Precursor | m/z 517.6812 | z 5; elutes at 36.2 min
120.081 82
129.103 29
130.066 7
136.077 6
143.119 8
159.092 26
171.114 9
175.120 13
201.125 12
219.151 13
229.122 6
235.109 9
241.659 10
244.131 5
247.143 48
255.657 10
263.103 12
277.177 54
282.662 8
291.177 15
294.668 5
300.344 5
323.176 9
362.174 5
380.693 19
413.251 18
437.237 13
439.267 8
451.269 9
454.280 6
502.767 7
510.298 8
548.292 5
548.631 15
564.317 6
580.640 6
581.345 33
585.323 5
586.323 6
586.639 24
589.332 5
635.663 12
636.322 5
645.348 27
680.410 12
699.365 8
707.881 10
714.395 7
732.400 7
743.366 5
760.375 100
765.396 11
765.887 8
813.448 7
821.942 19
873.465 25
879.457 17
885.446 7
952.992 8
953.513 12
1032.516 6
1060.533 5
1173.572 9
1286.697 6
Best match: VAKNPAVFDLDKLNWLN[Deamidated]GHYIR, probability 99%
Modifications: deamidation on N17
Intensity explained: 73%
Backbone bonds with an ion: 16 of 21
Precursor neutral mass: 2583.370 Da
Residues the ladder does not order: V1-A2, K3-N4, K12-L13, N14-W15, Y20-I21
Annotation:
y1: 175.12
y3: 451.27
y4++: 294.67
y5: 645.35
y5++: 323.18
y6: 760.38
y6++: 380.69
y7: 873.47
y7++: 437.24
y9: 1173.57
y11++: 707.88
y12++: 765.40
y13++: 821.94
y13+++: 548.29
y14++: 879.46
y14+++: 586.64
y15++: 952.99
y15+++: 635.66
b2: 171.11
b4: 413.25
b5: 510.30
b5++: 255.66
b6: 581.35
b6++: 291.18
b7: 680.41
y11-NH3++: 699.37
b5-NH3++: 247.14
b6-NH3: 564.32
b6-NH3++: 282.66
a2: 143.12
internal DL-CO: 201.13
internal DL: 229.12
internal FD-CO: 235.11
internal DK: 244.13
internal FD: 263.10
internal VFD: 362.17
Imm-F: 120.08
Imm-Y: 136.08
Imm-W: 159.09

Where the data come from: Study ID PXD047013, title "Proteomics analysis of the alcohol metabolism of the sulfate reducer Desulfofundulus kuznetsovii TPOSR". Sample: Desulfofundulus sp. TPOSR. The protease used was trypsin. Acquisition details: instrument Orbitrap Exploris 480, fragmentation HCD.